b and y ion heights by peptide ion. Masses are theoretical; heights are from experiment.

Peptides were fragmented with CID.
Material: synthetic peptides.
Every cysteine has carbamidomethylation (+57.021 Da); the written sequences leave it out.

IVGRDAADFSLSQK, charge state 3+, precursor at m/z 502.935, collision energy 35
147.113	1	y1
213.160	7	b2
238.147	1	y4++
270.181	1	b3
271.158	1	b5++
275.171	1	y2
281.663	1	y5++
306.677	1	b6++
342.195	3	b7++
355.198	7	y6++
362.203	9	y3
399.709	9	b8++
412.711	3	y7++
426.282	1	b4
448.230	1	y8++
473.243	9	b9++
475.287	10	y4
516.759	3	b10++
541.262	1	y10++
541.309	1	b5
562.320	18	y5
573.301	2	b11++
612.346	1	b6
616.817	1	b12++
619.312	1	y11++
647.823	100	y12++
680.846	2	b13++
683.383	4	b7
697.357	19	y13++
709.388	8	y6
798.410	6	b8
824.415	5	y7
895.452	1	y8
945.479	2	b9
966.489	1	y9
1032.511	1	b10
1145.595	1	b11
1232.627	1	b12

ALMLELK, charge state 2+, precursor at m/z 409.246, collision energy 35
147.113	11	y1
185.128	37	b2
260.197	29	y2
316.169	9	b3
317.186	7	y5++
389.239	19	y3
429.253	8	b4
502.324	18	y4
558.296	20	b5
633.364	100	y5
671.380	8	b6
746.448	1	y6

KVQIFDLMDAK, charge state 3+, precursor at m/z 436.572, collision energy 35
147.113	5	y1
167.092	1	y3++
218.150	11	y2
228.171	4	b2
232.612	3	y4++
235.160	3	b4++
289.154	30	y5++
308.694	52	b5++
333.177	36	y3
346.668	37	y6++
356.229	25	b3
366.208	34	b6++
420.202	54	y7++
422.750	80	b7++
464.217	96	y4
469.313	100	b4
476.744	30	y8++
488.270	14	b8++
540.773	8	y9++
545.784	10	b9++
577.301	40	y5
581.302	14	b10++
616.382	24	b5
692.328	92	y6
731.409	50	b6
839.397	5	y7
844.493	5	b7
952.481	1	y8

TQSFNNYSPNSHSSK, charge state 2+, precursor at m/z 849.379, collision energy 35
317.146	3	b3
321.177	11	y3
422.201	2	y8++
458.236	10	y4
464.214	2	b4
545.268	13	y5
578.257	7	b5
659.311	9	y6
689.295	1	b12++
691.310	17	y12++
692.300	7	b6
734.826	100	y13++
756.363	91	y7
776.327	6	b14++
798.856	3	y14++
843.396	38	y8
855.363	3	b7
942.395	10	b8
1006.459	39	y9
1039.448	1	b9
1120.502	28	y10
1153.491	4	b10
1234.545	30	y11
1240.523	3	b11
1377.582	11	b12
1381.613	14	y12
1464.614	4	b13
1468.645	26	y13
1551.646	2	b14

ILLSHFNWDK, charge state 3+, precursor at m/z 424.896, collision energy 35
131.574	1	y2++
147.113	2	y1
224.613	1	y3++
227.175	64	b2
262.140	1	y2
281.635	1	y4++
282.679	2	b5++
340.259	3	b3
355.169	2	y5++
356.213	1	b6++
413.235	1	b7++
423.698	1	y6++
448.219	1	y3
506.274	5	b8++
562.262	5	y4
563.788	4	b9++
564.350	4	b5
580.298	100	y9++
709.330	8	y5
711.419	1	b6
825.462	1	b7
846.389	2	y6
933.421	1	y7
1011.541	1	b8

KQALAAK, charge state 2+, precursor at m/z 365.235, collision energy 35
147.113	10	y1
201.639	1	y4++
218.150	4	y2
237.158	2	y5++
257.161	2	b2
289.187	10	y3
292.182	22	b6++
301.187	3	y6++
328.198	2	b3
402.271	6	y4
441.282	5	b4
473.308	29	y5
512.319	6	b5
583.356	34	b6
601.367	100	y6

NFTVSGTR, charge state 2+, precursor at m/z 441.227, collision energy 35
175.119	3	y1
210.614	1	y4++
260.148	1	y5++
262.119	46	b2
276.167	1	y2
310.672	1	y6++
333.188	21	y3
363.166	13	b3
384.206	6	y7++
420.220	33	y4
462.235	5	b4
519.289	34	y5
549.267	8	b5
606.288	1	b6
620.336	100	y6
707.336	1	b7
767.405	1	y7

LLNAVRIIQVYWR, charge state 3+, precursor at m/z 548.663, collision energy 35
175.119	1	y1
227.175	6	b2
312.169	1	y4++
334.216	1	b6++
341.218	2	b3
361.198	2	y2
376.198	2	y5++
390.758	2	b7++
412.255	3	b4
432.740	1	y6++
447.300	4	b8++
489.282	1	y7++
511.324	8	b5
511.329	8	b9++
524.262	6	y3
560.864	2	b10++
567.333	4	y8++
616.867	7	y9++
623.330	5	y4
642.395	1	b11++
652.385	10	y10++
667.425	1	b6
709.407	100	y11++
735.435	1	b12++
751.389	8	y5
765.949	6	y12++
780.509	3	b7
864.473	1	y6
893.593	1	b8
977.557	1	y7
1021.652	1	b9
1120.720	1	b10
1283.783	1	b11